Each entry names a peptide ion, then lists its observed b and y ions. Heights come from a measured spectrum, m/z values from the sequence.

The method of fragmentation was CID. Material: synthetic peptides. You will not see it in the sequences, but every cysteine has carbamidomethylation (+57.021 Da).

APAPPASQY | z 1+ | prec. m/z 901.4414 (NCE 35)
310.140 (1)(y2) 337.187 (1)(b4) 397.172 (1)(y3) 434.240 (1)(b5)
468.209 (1)(y4) 505.277 (3)(b6) 565.262 (4)(y5) 592.309 (6)(b7)
662.314 (100)(y6) 720.367 (10)(b8) 733.352 (10)(y7) 830.404 (2)(y8)

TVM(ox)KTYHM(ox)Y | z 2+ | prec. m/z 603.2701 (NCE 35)
182.081 (1)(y1) 201.123 (11)(b2) 315.123 (1)(y4^2) 329.117 (33)(y2)
348.159 (10)(b3) 370.686 (1)(b6^2) 439.215 (9)(b7^2) 466.175 (24)(y3)
476.254 (6)(b4) 503.212 (100)(y7^2) 512.733 (65)(b8^2) 552.746 (10)(y8^2)
577.301 (8)(b5) 629.239 (12)(y4) 730.286 (29)(y5) 740.365 (8)(b6)
858.381 (25)(y6) 877.424 (34)(b7) 1005.417 (37)(y7) 1024.459 (1)(b8)
1104.485 (1)(y8)

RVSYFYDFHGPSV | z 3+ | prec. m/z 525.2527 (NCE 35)
205.118 (1)(y2) 256.177 (1)(b2) 302.171 (2)(y3) 322.164 (2)(y6^2)
327.174 (6)(b5^2) 343.209 (2)(b3) 359.193 (3)(y4) 379.677 (11)(y7^2)
408.706 (16)(b6^2) 461.209 (32)(y8^2) 466.219 (28)(b7^2) 496.251 (9)(y5)
506.272 (25)(b4) 534.743 (2)(y9^2) 539.753 (1)(b8^2) 608.283 (10)(b9^2)
616.275 (1)(y10^2) 636.793 (4)(b10^2) 643.320 (10)(y6) 653.341 (42)(b5)
685.320 (15)(b11^2) 709.325 (1)(y12^2) 728.836 (100)(b12^2) 758.347 (26)(y7)
816.404 (5)(b6) 921.410 (11)(y8) 931.431 (5)(b7) 1068.479 (1)(y9)
1078.499 (1)(b8)

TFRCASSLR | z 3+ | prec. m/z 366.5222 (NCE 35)
144.605 (1)(y2^2) 175.119 (4)(y1) 188.121 (1)(y3^2) 203.116 (2)(b3^2)
231.637 (6)(y4^2) 249.123 (16)(b2) 267.156 (1)(y5^2) 283.131 (7)(b4^2)
288.203 (9)(y2) 318.650 (26)(b5^2) 347.171 (14)(y6^2) 362.166 (1)(b6^2)
375.235 (36)(y3) 405.224 (4)(b3) 405.682 (4)(b7^2) 425.222 (100)(y7^2)
462.224 (50)(b8^2) 462.267 (50)(y4) 498.756 (42)(y8^2) 533.304 (4)(y5)
565.255 (2)(b4) 636.292 (4)(b5) 693.335 (1)(y6) 723.324 (1)(b6)
810.356 (1)(b7)

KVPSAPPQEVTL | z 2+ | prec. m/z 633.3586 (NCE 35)
228.171 (9)(b2) 233.150 (14)(y2) 325.223 (1)(b3) 332.218 (2)(y3)
339.203 (7)(b7^2) 412.255 (4)(b4) 461.261 (1)(y4) 467.753 (4)(b9^2)
483.293 (69)(b5) 517.287 (31)(b10^2) 567.811 (100)(b11^2) 580.345 (2)(b6)
589.319 (1)(y5) 677.398 (1)(b7) 686.372 (3)(y6) 783.425 (93)(y7)
805.457 (5)(b8) 854.462 (9)(y8) 934.499 (9)(b9) 941.494 (1)(y9)
1033.568 (39)(b10) 1038.547 (43)(y10) 1134.615 (2)(b11) 1137.615 (1)(y11)

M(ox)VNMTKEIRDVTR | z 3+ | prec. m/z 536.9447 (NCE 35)
175.119 (3)(y1) 188.121 (1)(y3^2) 247.111 (6)(b2) 276.167 (6)(y2)
323.685 (4)(y5^2) 361.154 (4)(b3) 361.172 (4)(b6^2) 375.235 (8)(y3)
380.227 (85)(y6^2) 425.694 (1)(b7^2) 444.749 (11)(y7^2) 482.236 (4)(b8^2)
490.262 (5)(y4) 492.194 (9)(b4) 508.796 (14)(y8^2) 559.320 (22)(y9^2)
560.286 (3)(b9^2) 593.242 (1)(b5) 617.800 (5)(b10^2) 624.840 (28)(y10^2)
646.363 (1)(y5) 667.334 (2)(b11^2) 681.862 (100)(y11^2) 717.858 (3)(b12^2)
721.337 (1)(b6) 731.396 (16)(y12^2) 759.447 (1)(y6) 850.380 (17)(b7)
888.490 (1)(y7) 963.464 (1)(b8) 1248.673 (1)(y10)

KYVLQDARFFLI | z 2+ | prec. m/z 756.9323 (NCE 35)
245.186 (3)(y2) 292.166 (3)(b2) 374.205 (3)(b6^2) 391.234 (7)(b3)
392.254 (6)(y3) 441.248 (1)(y7^2) 504.318 (8)(b4) 505.277 (3)(y8^2)
539.323 (4)(y4) 561.309 (5)(b9^2) 561.819 (5)(y9^2) 611.353 (2)(y10^2)
632.377 (8)(b5) 634.843 (61)(b10^2) 691.385 (100)(b11^2) 695.424 (9)(y5)
747.404 (34)(b6) 766.461 (35)(y6) 818.441 (3)(b7) 881.488 (19)(y7)
974.542 (8)(b8) 1009.547 (19)(y8) 1121.610 (4)(b9) 1122.631 (25)(y9)
1221.699 (17)(y10) 1268.679 (6)(b10) 1381.763 (1)(b11) 1384.762 (12)(y11)